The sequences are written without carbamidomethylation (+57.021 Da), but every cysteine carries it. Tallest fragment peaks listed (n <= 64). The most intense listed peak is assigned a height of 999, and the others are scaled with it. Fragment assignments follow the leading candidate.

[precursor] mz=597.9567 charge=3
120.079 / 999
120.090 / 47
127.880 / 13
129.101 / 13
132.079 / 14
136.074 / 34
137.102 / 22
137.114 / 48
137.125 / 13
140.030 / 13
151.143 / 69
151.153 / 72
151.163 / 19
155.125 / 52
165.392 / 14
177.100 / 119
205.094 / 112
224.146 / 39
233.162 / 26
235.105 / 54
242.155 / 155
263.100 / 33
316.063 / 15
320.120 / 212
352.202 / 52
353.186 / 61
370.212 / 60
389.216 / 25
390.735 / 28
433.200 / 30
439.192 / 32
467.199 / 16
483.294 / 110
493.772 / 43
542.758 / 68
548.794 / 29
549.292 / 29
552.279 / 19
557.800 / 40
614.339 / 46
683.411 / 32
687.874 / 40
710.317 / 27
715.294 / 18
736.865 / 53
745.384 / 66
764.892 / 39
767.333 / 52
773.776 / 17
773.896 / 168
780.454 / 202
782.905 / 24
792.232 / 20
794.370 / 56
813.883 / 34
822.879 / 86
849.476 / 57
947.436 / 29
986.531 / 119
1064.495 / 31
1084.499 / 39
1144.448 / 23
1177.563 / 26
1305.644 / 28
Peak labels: 155.125 y1, 242.155 y2, 370.212 y3, 483.294 y4, 683.411 y6, 780.454 y7, 390.735 y7++, 947.436 y8, 1084.499 y9, 542.758 y9++, 736.865 y12++, 794.370 y13++, 822.879 y14++, 205.094 b2, 320.120 b3, 467.199 b4, 137.114 y1-H2O, 224.146 y2-H2O, 352.202 y3-H2O, 353.186 y3-NH3, 849.476 y8-H3PO4, 986.531 y9-H3PO4, 493.772 y9-H3PO4++, 557.800 y10-H3PO4++, 614.339 y11-H3PO4++, 687.874 y12-H3PO4++, 745.384 y13-H3PO4++, 773.896 y14-H3PO4++, 813.883 y14-H2O++, 767.333 b13-NH3++, 177.100 a2, 439.192 a4, 235.105 DF-CO internal, 263.100 DF internal, 389.216 FLQ internal, 433.200 GDFL internal, 120.079 F immonium
Interpretation: FGDFLQHS[Phospho]PSILQSK[Label:13C(6)15N(2)] 0.99
Theoretical neutral mass: 1790.8484 Da | Matched intensity: 83% | Backbone bonds with an ion: 12 of 14 | Protein: Kinesin-like protein KIF20B (KIF20B, Q96Q89) | Location: 1733-1747 | Protein's organism: Homo sapiens | Observed mass: 1790.848 Da

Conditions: organism=Homo sapiens. Mass spectrometer used: Orbitrap Fusion.